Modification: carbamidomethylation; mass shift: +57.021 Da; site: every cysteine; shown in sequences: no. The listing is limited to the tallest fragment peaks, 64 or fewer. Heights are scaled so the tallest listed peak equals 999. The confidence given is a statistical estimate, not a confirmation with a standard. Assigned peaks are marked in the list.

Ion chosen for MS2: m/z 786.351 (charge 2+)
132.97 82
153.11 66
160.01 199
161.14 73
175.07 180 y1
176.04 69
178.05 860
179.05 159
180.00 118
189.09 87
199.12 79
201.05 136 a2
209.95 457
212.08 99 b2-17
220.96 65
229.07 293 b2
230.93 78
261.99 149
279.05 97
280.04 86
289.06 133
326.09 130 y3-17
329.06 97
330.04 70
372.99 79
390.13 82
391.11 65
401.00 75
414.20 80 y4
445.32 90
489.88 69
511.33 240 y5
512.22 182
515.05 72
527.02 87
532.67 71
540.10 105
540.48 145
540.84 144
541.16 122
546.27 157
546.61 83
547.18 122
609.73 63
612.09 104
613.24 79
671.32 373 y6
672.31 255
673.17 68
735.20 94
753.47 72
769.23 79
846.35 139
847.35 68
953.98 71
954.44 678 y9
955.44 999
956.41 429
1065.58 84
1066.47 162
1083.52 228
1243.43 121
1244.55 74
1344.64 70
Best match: VETCQPADCPAPAR (very high)
Calculated monoisotopic mass: 1570.6868 Da
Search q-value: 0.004
Observed mass: 1570.687 Da
Order not fixed by the main ion series: V1-E2, T3-Q5, P6-D8, A11-A13

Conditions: The digestion used trypsin. The technique used to fragment the peptides was HCD. Fragment tolerance: 0.5 m/z.